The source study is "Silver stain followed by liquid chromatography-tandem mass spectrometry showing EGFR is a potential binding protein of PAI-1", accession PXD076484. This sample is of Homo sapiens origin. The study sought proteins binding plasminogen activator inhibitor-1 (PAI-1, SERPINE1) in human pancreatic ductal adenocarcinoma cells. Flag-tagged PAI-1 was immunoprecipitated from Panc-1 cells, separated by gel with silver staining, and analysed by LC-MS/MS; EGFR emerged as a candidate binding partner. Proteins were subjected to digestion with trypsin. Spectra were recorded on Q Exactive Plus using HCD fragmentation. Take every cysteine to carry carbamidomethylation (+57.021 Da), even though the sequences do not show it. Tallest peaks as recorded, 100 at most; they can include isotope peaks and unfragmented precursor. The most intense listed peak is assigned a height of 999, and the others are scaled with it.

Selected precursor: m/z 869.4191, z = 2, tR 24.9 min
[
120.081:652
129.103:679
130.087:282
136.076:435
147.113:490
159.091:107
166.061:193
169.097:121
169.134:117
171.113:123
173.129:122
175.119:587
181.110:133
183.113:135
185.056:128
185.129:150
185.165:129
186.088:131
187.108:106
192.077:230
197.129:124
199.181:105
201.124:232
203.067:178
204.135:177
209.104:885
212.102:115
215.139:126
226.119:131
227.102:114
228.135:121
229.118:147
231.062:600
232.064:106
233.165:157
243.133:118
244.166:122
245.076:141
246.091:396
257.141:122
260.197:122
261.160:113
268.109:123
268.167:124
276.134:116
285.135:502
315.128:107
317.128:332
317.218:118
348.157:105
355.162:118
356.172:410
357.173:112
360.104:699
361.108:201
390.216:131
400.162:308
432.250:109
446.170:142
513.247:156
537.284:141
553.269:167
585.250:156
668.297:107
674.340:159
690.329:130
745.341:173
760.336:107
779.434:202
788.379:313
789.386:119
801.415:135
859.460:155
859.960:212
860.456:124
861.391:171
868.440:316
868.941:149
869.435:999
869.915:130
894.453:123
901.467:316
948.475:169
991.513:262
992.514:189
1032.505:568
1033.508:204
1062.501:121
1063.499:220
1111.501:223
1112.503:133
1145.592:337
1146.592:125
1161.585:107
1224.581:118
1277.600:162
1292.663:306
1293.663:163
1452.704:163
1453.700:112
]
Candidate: MNAEFIMLNHFSQR (near certain)
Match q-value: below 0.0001; Stretches of unproven order: M1-N2, S12-Q13
Ion assignments:
175.119	y(1)
390.216	y(3)
537.284	y(4)
674.340	y(5)
788.379	y(6)
901.467	y(7)
1032.505	y(8)
1145.592	y(9)
1292.663	y(10)
246.091	b(2)
317.128	b(3)
446.170	b(4)
315.128	int. NAE
348.157	int. AEF
120.081	immonium F
789.386	y(6) M+1
1033.508	y(8) M+1
1146.592	y(9) M+1
1293.663	y(10) M+1
Apparently also in the isolation window: FHDLLSQLDDQYSR, 2+, precursor 868.92. Ions: b(2) 285.135, b(3) 400.162, b(4) 513.247, y(5) 668.297, y(9) 1111.501, y(10) 1224.581, y(12) 1452.704